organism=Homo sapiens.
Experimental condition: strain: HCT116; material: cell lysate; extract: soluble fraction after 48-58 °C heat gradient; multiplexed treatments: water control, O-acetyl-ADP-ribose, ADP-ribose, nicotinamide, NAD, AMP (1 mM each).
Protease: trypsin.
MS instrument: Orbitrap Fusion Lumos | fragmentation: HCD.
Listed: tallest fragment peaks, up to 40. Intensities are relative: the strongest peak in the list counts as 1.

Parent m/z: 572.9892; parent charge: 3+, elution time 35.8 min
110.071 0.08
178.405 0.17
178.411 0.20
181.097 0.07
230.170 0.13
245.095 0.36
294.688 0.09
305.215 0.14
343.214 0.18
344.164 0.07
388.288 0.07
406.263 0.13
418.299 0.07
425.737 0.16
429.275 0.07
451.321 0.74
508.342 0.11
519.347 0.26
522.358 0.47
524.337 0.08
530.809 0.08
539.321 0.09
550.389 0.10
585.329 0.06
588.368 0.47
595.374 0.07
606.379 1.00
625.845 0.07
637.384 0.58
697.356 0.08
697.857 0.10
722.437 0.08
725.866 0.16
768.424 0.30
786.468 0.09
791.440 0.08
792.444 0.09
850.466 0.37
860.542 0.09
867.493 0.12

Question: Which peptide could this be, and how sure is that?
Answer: [+304.2071]-TISPM[+15.9949]VMDAK[+304.2071]
Certainty: 99%

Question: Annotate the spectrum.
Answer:
- 245.095: PM[+15.9949] internal
- 305.215: whole tag
- 344.164: PM[+15.9949]V internal
- 406.263: b1
- 425.737: y5-NH3²⁺
- 451.321: y1
- 519.347: b2
- 522.358: y2
- 588.368: b3-H2O
- 606.379: b3
- 637.384: y3
- 768.424: y4
- 786.468: b5-CH4SO
- 850.466: b5
- 867.493: y5

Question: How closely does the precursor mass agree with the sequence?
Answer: Taking 572.9888 as the calculated m/z, the error equals +0.6 ppm.

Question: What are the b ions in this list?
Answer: b1, b2, b3 and b5.